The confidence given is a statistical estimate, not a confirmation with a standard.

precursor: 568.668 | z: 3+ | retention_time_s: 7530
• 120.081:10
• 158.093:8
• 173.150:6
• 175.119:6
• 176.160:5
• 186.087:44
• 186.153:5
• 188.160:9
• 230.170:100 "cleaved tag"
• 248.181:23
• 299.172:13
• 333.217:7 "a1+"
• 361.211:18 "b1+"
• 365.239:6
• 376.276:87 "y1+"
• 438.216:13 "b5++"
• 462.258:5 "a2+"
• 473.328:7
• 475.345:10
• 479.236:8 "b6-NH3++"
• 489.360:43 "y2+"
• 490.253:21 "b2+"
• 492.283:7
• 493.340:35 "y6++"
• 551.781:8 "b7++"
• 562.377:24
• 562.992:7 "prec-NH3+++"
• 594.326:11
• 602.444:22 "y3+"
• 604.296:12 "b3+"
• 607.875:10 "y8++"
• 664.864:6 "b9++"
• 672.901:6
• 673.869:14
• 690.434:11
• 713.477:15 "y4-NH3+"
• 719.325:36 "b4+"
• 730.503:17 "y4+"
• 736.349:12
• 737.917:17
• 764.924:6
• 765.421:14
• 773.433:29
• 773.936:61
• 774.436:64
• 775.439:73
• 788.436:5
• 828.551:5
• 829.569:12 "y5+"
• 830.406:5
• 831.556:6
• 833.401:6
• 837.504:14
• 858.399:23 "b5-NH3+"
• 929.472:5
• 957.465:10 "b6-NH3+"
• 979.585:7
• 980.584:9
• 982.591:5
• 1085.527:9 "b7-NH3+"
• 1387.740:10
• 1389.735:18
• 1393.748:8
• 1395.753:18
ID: (tmt)-MENDRVQLLK(tmt), probability 0.99
Modifications: a TMT 6/10/11-plex tag on the N-terminus and a TMT 6/10/11-plex tag on K10 | Intensity explained: 46% | Backbone bonds with an ion: 9 of 9 | Protein match: Guanylate-binding protein 1 (GBP1, P32455) | Observed mass: 1702.982 Da

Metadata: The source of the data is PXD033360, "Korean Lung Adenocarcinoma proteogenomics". Material from Homo sapiens was analysed. Experimental condition: material: lung tissue; clinical group: never-smoker lung adenocarcinoma without EGFR or ALK alteration; extract: tryptic peptides, high-pH reversed-phase fraction, global proteome; fraction: 22. The proteins were cleaved with trypsin. Tandem mass spectra were obtained on Q Exactive by means of HCD fragmentation.